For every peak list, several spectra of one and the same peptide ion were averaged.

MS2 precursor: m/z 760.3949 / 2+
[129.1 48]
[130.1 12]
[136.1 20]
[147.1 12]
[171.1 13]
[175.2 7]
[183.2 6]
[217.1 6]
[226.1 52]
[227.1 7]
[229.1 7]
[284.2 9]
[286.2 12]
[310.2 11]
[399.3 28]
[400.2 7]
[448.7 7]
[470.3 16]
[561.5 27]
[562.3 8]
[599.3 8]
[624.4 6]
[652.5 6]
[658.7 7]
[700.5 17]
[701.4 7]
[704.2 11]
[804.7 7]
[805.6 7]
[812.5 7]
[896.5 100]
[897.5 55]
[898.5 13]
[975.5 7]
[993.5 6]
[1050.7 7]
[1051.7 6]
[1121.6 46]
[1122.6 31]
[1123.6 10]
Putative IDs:
- LGLDPKPVTEC[Carbamidomethyl]YK, 99%
Modified residues: carbamidomethylation on C11
Explained intensity: 72%
Marked peaks:
129.1,y(1)-H2O
136.1,immonium Y
147.1,y(1)
171.1,b(2)
284.2,b(3)
310.2,y(2)
399.3,b(4)
448.7,y(7)²⁺
470.3,y(3)
561.5,y(9)²⁺
599.3,y(4)
624.4,b(6)
700.5,y(5)
701.4,y(5) 13C
704.2,y(12)²⁺
896.5,y(7)
897.5,y(7) 13C
1050.7,b(10)
1051.7,b(10) 13C
1121.6,y(9)
1122.6,y(9) 13C

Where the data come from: Sample organism: Zea mays. Fragmented by HCD. The fragment scans are low resolution (about ±0.5 m/z).